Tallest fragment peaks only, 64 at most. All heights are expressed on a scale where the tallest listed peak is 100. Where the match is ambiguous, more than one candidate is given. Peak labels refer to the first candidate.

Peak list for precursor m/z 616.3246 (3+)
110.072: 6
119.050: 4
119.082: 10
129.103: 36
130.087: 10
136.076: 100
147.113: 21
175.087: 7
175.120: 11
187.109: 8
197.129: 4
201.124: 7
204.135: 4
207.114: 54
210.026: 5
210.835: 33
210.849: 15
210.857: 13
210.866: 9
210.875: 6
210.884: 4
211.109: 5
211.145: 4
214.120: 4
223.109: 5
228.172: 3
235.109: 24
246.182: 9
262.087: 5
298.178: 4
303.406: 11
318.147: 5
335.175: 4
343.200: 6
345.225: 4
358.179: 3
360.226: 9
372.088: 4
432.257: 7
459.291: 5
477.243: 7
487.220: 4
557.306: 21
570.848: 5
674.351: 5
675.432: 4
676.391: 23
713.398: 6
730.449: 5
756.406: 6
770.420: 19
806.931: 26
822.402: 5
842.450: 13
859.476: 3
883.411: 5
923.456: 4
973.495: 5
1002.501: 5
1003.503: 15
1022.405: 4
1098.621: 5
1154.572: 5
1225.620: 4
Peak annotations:
y1: 147.113
y2: 246.182
y3: 360.226
y4: 459.291
y7: 730.449
y11: 1098.621
y13++: 676.391
y14++: 756.406
y15++: 806.931
y16++: 842.450
b2: 235.109
y1-H2O: 129.103
y1-NH3: 130.087
y2-H2O: 228.172
y3-NH3: 343.200
b3-H2O: 318.147
a2: 207.114
int. PV: 197.129
int. LS: 201.124
int. VN: 214.120
int. TC(+57.02): 262.087
immonium Y: 136.076
Likeliest peptide: YATC(+57.02)PRPVGDLSAVNVK (99%)
Mods: carbamidomethylation on C4; Elemental formula: C80H131N23O25S; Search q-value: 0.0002; From protein: AT02348p (UQCR-C2, Q9VV75); Residues: 19-35; Species: Drosophila melanogaster

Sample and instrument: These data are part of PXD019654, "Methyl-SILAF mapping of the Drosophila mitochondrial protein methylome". The biological source of the sample is Drosophila melanogaster. The peptides come from proteins digested with trypsin. Fragmentation was carried out by HCD.